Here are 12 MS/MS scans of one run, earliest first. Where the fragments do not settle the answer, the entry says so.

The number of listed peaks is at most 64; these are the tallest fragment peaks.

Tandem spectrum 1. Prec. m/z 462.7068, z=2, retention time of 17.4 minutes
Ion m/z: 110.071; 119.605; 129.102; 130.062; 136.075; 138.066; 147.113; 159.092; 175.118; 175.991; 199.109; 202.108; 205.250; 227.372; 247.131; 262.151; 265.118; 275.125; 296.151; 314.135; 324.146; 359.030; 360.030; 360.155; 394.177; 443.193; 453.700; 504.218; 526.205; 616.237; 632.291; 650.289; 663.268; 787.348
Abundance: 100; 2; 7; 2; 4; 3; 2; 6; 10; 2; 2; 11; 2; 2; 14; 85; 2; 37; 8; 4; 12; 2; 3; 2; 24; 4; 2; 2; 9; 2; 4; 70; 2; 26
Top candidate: HHWSDSR
Estimated confidence: 0.95
Modifications: none; Calculated monoisotopic mass: 923.3998 Da; Bond coverage: 4 of 6; Observed mass: 923.399 Da; Order not shown by the fragments: W3-D5
Annotation:
110.07  immonium H
159.09  immonium W
175.12  y1
247.13  a2
262.15  y2
275.13  b2
296.15  internal HW-CO
324.15  internal HW
360.16  y3-NH3
394.18  y6++
443.19  b3-H2O
453.70  parent-H2O++
526.21  internal HWSD
650.29  y5
663.27  b5
787.35  y6

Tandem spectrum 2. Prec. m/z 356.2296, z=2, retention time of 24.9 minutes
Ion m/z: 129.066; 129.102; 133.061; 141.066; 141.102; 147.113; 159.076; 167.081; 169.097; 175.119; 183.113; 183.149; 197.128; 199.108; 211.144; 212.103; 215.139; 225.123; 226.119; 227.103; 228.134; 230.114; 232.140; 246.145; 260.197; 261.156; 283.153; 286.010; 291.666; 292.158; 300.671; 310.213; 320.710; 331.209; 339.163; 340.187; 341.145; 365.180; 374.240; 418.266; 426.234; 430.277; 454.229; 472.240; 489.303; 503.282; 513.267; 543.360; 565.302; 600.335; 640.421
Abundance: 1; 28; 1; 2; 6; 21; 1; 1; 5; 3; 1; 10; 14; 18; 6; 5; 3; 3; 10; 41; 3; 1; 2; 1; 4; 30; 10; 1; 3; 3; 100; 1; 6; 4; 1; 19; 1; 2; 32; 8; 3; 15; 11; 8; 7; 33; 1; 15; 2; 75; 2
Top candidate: APLVVGR
Estimated confidence: 0.90
Modifications: none; Calculated monoisotopic mass: 710.4439 Da; Bond coverage: 6 of 6; Observed mass: 710.445 Da; Order not shown by the fragments: none
Annotation:
141.10  a2
169.10  b2
175.12  y1
232.14  y2
320.71  y6++
331.21  y3
430.28  y4
543.36  y5
Likely interfering peptide: IPELGGK (2+), giving y1 147.11, b2 211.14, y3 261.16, b3 340.19, y4 374.24, y5 503.28, y6 600.34

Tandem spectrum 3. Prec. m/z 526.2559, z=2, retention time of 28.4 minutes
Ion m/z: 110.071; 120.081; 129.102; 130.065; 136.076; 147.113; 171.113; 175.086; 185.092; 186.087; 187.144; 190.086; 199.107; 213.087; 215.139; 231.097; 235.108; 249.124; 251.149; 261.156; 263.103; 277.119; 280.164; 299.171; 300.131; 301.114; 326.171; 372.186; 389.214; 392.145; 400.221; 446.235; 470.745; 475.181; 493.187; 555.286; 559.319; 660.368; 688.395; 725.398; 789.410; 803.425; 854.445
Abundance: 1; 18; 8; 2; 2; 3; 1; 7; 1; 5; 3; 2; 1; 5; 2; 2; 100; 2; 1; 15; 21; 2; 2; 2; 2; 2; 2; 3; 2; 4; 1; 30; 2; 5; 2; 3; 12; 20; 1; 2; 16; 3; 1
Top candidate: DFETIGQNK
Estimated confidence: 0.99
Modifications: none; Calculated monoisotopic mass: 1050.4982 Da; Bond coverage: 7 of 8; Observed mass: 1050.497 Da; Order not shown by the fragments: D1-F2
Annotation:
120.08  immonium F
129.10  y1-H2O
147.11  y1
171.11  internal IG
186.09  internal GQ
187.14  internal TI-CO
213.09  internal ET-H2O
215.14  internal TI
231.10  internal ET
235.11  a2
249.12  internal FE-CO
261.16  y2
263.10  b2
277.12  internal FE
280.16  y5++
299.17  internal IGQ
300.13  internal GQN
372.19  y3-NH3
389.21  y3
392.15  b3
400.22  internal TIGQ
446.24  y4
475.18  b4-H2O
559.32  y5
660.37  y6
789.41  y7

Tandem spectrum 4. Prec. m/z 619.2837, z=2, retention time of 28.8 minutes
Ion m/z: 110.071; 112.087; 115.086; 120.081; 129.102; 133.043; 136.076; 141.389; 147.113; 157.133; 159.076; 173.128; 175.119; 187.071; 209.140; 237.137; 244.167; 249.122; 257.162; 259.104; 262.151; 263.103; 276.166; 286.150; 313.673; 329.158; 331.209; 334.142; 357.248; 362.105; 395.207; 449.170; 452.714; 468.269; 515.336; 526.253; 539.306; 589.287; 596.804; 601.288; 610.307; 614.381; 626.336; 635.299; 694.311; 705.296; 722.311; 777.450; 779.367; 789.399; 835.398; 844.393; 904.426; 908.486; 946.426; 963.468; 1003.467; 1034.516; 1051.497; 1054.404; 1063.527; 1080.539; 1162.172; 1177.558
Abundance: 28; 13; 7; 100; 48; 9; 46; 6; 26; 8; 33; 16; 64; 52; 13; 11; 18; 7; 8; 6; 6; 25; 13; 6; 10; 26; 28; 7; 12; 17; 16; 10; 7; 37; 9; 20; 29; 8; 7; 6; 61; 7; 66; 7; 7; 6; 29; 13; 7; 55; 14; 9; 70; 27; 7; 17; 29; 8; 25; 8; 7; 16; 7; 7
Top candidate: GEFDYSAHGVR
Estimated confidence: 0.99
Modifications: none; Calculated monoisotopic mass: 1236.5523 Da; Bond coverage: 8 of 10; Observed mass: 1236.553 Da; Order not shown by the fragments: G1-E2, G9-V10
Annotation:
110.07  immonium H
112.09  immonium R-NH3
120.08  immonium F
136.08  immonium Y
159.08  a2
175.12  y1
187.07  b2
257.16  y2-NH3
263.10  internal FD
313.67  y6++
331.21  y3
334.14  b3
395.21  y7++
449.17  b4
452.71  y8++
468.27  y4
526.25  y9++
539.31  y5
626.34  y6
789.40  y7
904.43  y8
1051.50  y9
Likely interfering peptide: RGDTYELQVR (2+), giving b3 329.16, b6 722.31, b7 835.40, y7 908.49, y9 1080.54

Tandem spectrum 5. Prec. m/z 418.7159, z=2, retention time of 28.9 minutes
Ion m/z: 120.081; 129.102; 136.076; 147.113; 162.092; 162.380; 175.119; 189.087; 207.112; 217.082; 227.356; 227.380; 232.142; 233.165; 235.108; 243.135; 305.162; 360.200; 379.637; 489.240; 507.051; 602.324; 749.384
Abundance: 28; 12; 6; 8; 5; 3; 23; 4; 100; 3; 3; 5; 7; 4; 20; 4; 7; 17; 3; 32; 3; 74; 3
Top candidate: SFLEQGR
Estimated confidence: 0.99
Modifications: none; Calculated monoisotopic mass: 835.4188 Da; Bond coverage: 6 of 6; Observed mass: 835.417 Da; Order not shown by the fragments: none
Annotation:
120.08  immonium F
175.12  y1
207.11  a2
232.14  y2
235.11  b2
243.14  internal LE
360.20  y3
489.24  y4
602.32  y5
749.38  y6

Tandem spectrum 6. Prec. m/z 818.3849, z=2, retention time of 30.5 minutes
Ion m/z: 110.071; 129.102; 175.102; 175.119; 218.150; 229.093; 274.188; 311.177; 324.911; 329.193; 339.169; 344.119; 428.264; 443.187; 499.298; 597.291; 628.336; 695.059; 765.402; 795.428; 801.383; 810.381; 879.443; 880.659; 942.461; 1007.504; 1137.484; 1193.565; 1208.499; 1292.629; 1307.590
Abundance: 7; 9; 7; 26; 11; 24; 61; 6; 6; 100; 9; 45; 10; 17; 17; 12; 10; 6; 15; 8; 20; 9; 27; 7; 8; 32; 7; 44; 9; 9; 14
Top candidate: NNDVWQNHEAVPGR
Estimated confidence: 0.99
Modifications: none; Calculated monoisotopic mass: 1634.7550 Da; Bond coverage: 11 of 13; Observed mass: 1634.755 Da; Order not shown by the fragments: P12-G13
Annotation:
110.07  immonium H
175.12  y1
229.09  b2
329.19  y3
344.12  b3
428.26  y4
443.19  b4
499.30  y5
597.29  y10++
628.34  y6
765.40  y7
879.44  y8
1007.50  y9
1137.48  b9
1193.57  y10
1208.50  b10
1292.63  y11
1307.59  b11

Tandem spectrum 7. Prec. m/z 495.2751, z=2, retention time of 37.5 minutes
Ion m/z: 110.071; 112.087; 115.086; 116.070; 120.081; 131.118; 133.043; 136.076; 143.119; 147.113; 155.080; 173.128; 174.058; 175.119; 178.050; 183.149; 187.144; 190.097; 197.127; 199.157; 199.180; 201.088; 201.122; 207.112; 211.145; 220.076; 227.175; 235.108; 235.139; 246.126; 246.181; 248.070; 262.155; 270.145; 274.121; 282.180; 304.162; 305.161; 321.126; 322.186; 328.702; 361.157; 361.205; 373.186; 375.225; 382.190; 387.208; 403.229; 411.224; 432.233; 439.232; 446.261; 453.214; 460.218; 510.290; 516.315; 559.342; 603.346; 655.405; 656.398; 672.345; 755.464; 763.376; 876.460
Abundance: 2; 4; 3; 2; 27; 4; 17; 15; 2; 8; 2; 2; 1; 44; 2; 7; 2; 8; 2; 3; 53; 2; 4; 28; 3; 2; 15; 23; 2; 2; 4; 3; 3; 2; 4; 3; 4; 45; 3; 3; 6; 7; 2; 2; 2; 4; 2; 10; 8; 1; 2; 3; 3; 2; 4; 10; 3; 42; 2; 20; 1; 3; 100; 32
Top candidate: ILC(+57.02)SLVER
Estimated confidence: 0.99
Modifications: carbamidomethylation on C3; Calculated monoisotopic mass: 988.5376 Da; Bond coverage: 7 of 7; Observed mass: 988.536 Da; Order not shown by the fragments: none
Annotation:
112.09  immonium R-NH3
133.04  immonium C(cam)
173.13  internal SL-CO
175.12  y1
199.18  a2
201.12  internal SL
220.08  internal C(+57.02)S-CO
227.18  b2
246.13  internal LC(+57.02)-CO
248.07  internal C(+57.02)S
274.12  internal LC(+57.02)
304.16  y2
373.19  y6-H2O++
382.19  y6++
387.21  b3
403.23  y3
516.32  y4
603.35  y5
763.38  y6
876.46  y7

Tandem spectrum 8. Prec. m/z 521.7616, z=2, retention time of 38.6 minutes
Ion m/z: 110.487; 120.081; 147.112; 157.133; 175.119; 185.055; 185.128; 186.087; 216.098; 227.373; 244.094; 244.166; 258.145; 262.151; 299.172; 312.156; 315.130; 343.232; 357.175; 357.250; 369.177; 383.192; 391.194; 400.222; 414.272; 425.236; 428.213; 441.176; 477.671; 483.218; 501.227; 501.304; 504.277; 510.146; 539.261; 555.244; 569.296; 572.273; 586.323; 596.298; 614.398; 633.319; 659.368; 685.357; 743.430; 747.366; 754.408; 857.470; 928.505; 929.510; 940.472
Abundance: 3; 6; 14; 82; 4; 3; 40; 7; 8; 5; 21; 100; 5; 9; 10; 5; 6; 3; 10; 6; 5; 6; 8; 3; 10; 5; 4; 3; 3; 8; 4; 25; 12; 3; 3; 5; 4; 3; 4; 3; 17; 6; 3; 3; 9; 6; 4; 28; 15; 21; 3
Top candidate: (-17.03)-QALNEIESR
Estimated confidence: 0.90
Modifications: cyclisation to pyroglutamate on the N-terminus; Calculated monoisotopic mass: 1041.5091 Da; Bond coverage: 6 of 8; Observed mass: 1041.509 Da; Order not shown by the fragments: Q1-L3
Annotation:
175.12  y1
262.15  y2
391.19  y3
504.28  y4
633.32  y5
747.37  y6
Likely interfering peptide: LANELSGLPK (2+), giving y1 147.11, b2 185.13, y2 244.17, b3 299.17, y3 357.25, y4 414.27, b4 428.21, y5 501.30, y7 743.43, y8 857.47, y9 928.51

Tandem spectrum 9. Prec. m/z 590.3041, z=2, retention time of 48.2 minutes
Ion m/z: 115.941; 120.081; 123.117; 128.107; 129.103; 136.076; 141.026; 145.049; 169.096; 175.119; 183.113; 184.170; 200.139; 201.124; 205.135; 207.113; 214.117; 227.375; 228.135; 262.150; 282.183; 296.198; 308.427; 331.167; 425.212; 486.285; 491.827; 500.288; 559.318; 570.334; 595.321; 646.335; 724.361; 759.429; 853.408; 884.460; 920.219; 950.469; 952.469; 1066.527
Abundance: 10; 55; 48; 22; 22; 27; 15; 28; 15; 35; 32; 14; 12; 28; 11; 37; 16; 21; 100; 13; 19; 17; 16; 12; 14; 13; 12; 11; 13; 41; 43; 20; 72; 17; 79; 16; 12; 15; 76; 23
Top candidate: LNVEEGLYSR
Estimated confidence: 0.99
Modifications: none; Calculated monoisotopic mass: 1178.5932 Da; Bond coverage: 8 of 9; Observed mass: 1178.594 Da; Order not shown by the fragments: G6-L7
Annotation:
136.08  immonium Y
175.12  y1
200.14  a2
214.12  internal NV
228.14  b2
262.15  y2
425.21  y3
595.32  y5
724.36  y6
853.41  y7
952.47  y8
1066.53  y9

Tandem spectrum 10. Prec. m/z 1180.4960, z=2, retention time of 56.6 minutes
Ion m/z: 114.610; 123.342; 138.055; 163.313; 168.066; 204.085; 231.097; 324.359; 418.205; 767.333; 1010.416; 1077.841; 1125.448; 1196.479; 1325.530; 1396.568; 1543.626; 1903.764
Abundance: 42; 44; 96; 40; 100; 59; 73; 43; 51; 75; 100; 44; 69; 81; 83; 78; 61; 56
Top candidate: AGVTEETEFAEADQDFSDENR
Estimated confidence: 0.90
Modifications: none; Calculated monoisotopic mass: 2358.9724 Da; Bond coverage: 8 of 20; Observed mass: 2358.977 Da; Order not shown by the fragments: A1-E8, Q14-D15, F16-D18, E19-R21
Annotation:
231.10  internal TE
418.21  y3
767.33  y6
1010.42  y8
1125.45  y9
1196.48  y10
1325.53  y11
1396.57  y12
1543.63  y13

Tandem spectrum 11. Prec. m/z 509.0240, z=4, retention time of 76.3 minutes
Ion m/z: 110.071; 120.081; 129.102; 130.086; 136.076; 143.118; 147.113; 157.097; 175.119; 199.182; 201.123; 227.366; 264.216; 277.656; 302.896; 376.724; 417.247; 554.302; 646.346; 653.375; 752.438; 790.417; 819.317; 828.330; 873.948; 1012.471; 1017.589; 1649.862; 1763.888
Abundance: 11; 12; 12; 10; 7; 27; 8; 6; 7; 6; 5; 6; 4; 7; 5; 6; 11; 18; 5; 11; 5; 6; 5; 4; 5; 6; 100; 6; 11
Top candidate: VGINTDRPDEALVVHGNVK
Estimated confidence: 0.90
Modifications: none; Calculated monoisotopic mass: 2032.0702 Da; Bond coverage: 8 of 18; Observed mass: 2032.067 Da; Order not shown by the fragments: V1-G2, T5-L12, G16-V18
Annotation:
110.07  immonium H
129.10  a2
130.09  y1-NH3
147.11  y1
157.10  b2
277.66  y5++
376.72  y7++
417.25  y4
554.30  y5
653.38  y6
752.44  y7
873.95  y16-NH3++
1649.86  y15
1763.89  y16

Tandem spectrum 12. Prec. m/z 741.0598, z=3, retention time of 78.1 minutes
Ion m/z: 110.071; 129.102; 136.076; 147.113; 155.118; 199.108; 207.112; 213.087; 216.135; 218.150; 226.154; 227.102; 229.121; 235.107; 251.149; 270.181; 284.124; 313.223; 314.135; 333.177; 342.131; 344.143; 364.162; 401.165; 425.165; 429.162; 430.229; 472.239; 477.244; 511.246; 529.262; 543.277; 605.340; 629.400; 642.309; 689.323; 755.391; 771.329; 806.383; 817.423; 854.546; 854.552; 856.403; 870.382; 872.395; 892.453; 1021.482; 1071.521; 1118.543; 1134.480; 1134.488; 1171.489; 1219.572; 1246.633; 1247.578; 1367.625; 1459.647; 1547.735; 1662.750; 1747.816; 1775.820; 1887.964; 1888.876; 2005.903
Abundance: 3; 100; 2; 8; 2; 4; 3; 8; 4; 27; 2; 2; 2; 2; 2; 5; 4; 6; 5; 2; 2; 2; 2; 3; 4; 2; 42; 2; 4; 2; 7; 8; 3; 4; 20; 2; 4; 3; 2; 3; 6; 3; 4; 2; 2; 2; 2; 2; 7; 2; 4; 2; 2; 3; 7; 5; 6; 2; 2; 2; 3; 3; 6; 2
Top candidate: AYVFERDQSVGDPKIDLIR
Estimated confidence: 0.60
Observed mass: 2220.158 Da
Annotation:
136.08  immonium Y
207.11  a2
235.11  b2
629.40  y5
854.55  y7
1367.63  b12
1887.96  y16

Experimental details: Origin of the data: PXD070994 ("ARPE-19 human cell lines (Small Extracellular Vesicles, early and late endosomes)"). The sample originates from Homo sapiens. Conditions of this sample: strain: ARPE-19; material: late endosomes; genotype: wild type. The protease used was trypsin. Which instrument? Q Exactive HF.